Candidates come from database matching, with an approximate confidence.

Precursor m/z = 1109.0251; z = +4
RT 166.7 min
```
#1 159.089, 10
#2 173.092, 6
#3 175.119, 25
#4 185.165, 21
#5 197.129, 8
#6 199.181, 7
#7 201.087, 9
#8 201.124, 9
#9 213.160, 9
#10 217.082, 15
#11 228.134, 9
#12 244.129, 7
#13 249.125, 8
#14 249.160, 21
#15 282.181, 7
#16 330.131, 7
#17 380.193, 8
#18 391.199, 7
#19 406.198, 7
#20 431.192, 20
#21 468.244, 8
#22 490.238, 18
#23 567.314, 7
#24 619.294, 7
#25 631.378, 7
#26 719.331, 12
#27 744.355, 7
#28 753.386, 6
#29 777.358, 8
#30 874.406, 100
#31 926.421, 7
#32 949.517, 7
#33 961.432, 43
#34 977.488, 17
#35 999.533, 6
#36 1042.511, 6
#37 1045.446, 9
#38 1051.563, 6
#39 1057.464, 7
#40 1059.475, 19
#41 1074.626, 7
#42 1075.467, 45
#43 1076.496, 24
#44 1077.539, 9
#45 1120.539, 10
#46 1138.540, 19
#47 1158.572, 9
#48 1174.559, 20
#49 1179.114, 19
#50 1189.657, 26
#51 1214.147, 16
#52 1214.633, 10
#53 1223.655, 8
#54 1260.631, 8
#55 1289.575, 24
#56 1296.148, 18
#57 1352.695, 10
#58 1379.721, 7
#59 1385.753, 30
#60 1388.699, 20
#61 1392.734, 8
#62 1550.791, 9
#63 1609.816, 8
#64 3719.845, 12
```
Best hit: VLDEDFYKQPFADLIGYVAAEEAMVSELDVNSPGTEWER, 0.90
Elemental formula: C199H294N46O67S; Calculated monoisotopic mass: 4432.0733 Da; Precursor mass error: -0.5 ppm; Matched intensity: 49%; Bonds covered: 12 of 38; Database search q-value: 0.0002; Measured neutral mass: 4432.071 Da
Peak assignments: 159.089 W immonium, 173.092 int AE-CO, 175.119 y1, 185.165 a2, 201.087 int AE, 213.160 b2, 217.082 int SE, 330.131 int AEE, 391.199 int GYVA, 431.192 int PFAD, 490.238 y3, 619.294 y4, 719.331 b6, 777.358 y6, 874.406 y7, 961.432 y8, 1057.464 y9-H2O, 1075.467 y9, 1120.539 b9-H2O, 1138.540 b9, 1174.559 y10, 1289.575 y11

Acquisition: The study asks how the proteome of the anoxia-tolerant crucian carp responds to anoxia and reoxygenation. Brain, heart and liver from fish kept in normoxia, five days of anoxia, or five days of anoxia plus one day of reoxygenation (six fish per group) were analysed by label-free proteomics. Sample conditions: organism: Carassius carassius. The protease here was trypsin. Instrument of acquisition: Q Exactive.